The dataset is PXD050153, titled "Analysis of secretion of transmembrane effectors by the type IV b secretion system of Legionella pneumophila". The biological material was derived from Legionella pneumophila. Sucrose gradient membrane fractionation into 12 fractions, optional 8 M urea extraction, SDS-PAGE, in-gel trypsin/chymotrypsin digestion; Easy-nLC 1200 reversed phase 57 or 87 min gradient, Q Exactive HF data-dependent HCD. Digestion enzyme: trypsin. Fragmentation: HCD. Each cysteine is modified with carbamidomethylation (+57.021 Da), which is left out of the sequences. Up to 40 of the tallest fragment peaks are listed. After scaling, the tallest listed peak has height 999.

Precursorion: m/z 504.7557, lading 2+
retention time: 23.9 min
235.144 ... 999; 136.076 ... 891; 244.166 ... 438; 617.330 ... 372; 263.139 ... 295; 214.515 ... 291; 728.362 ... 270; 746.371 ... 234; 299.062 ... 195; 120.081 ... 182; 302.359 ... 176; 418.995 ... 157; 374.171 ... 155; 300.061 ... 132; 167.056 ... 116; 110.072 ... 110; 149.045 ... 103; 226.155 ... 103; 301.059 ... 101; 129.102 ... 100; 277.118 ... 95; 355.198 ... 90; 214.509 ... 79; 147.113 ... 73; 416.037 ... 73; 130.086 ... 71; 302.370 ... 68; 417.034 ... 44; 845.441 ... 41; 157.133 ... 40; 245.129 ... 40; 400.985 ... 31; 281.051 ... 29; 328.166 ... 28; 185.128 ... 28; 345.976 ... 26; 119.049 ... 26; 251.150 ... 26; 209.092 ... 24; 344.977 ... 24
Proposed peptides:
1. YVEPFEPK: almost certain
Formula: C49H69N9O14
Calculated mass: 1007.4964 Da
Explained intensity: 70%
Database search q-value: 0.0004
Identified fragments:
235.144 ... 999 = a2; 136.076 ... 891 = immonium Y; 244.166 ... 438 = y2; 617.330 ... 372 = y5; 263.139 ... 295 = b2; 214.515 ... 291 = unknown; 728.362 ... 270 = y6-H2O; 746.371 ... 234 = y6; 299.062 ... 195 = unknown; 120.081 ... 182 = immonium F; 302.359 ... 176 = unknown; 418.995 ... 157 = unknown; 374.171 ... 155 = b3-H2O; 300.061 ... 132 = unknown; 167.056 ... 116 = unknown; 110.072 ... 110 = unknown; 149.045 ... 103 = unknown; 226.155 ... 103 = y2-H2O; 301.059 ... 101 = unknown; 129.102 ... 100 = y1-H2O; 277.118 ... 95 = internal FE; 355.198 ... 90 = y3-H2O; 214.509 ... 79 = unknown; 147.113 ... 73 = y1; 416.037 ... 73 = unknown; 130.086 ... 71 = y1-NH3; 302.370 ... 68 = unknown; 417.034 ... 44 = unknown; 845.441 ... 41 = y7; 157.133 ... 40 = unknown; 245.129 ... 40 = b2-H2O; 400.985 ... 31 = unknown; 281.051 ... 29 = unknown; 328.166 ... 28 = unknown; 185.128 ... 28 = unknown; 345.976 ... 26 = unknown; 119.049 ... 26 = unknown; 251.150 ... 26 = unknown; 209.092 ... 24 = unknown; 344.977 ... 24 = unknown